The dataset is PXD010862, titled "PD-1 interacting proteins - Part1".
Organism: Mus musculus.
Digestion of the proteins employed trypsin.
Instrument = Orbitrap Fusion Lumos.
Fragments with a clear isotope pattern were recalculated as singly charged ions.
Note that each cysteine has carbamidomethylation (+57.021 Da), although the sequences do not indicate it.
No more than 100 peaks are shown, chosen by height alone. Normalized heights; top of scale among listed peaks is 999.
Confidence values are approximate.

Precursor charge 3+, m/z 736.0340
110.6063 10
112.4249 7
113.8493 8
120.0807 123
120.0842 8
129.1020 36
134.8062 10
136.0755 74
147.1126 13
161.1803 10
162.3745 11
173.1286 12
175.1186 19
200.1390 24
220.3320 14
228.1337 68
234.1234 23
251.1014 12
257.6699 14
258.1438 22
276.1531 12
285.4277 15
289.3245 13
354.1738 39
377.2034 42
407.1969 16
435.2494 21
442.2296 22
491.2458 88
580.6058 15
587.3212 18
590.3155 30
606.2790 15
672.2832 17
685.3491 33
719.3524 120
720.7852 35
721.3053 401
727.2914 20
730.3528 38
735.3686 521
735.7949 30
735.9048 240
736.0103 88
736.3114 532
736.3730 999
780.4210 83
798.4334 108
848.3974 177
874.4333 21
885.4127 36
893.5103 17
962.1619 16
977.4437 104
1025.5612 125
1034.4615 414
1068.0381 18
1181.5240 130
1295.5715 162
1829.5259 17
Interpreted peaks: 147.1126 -> y1 +K | 276.1531 -> y2 +E | 377.2034 -> y3 +T | 491.2458 -> y4 +N | 590.3155 -> y5 +V | 719.3524 -> y6 +E | 848.3974 -> y7 +E | 977.4437 -> y8 +E | 1034.4615 -> y9 +G | 1181.5240 -> y10 +F | 1295.5715 -> y11 +N | 258.1438 -> b2 +EK | 685.3491 -> b6 | 798.4334 -> b7 +I | 1025.5612 -> b9 +IN | 129.1020 -> y1-H2O | 780.4210 -> b7-H2O | 893.5103 -> b8-H2O | 730.3528 -> precursor-NH3^3 | 200.1390 -> internal IN-CO | 228.1337 -> internal IN | 442.2296 -> internal NVDI | 120.0807 -> imm. F
Rank 1: EKVNVDIINFGEEEVNTEK
Probability correct: 99%
Molecular formula: C95H152N24O36
Calculated mass: 2205.0801 Da
Mass error: +0.0 ppm
Cleavages seen: 14 of 18
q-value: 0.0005
Protein: 26S proteasome non-ATPase regulatory subunit 4 (Psmd4, O35226)
Taxon: Mus musculus
Precursor neutral mass: 2205.080 Da
Order not shown by the fragments: E1-K2, V3-D6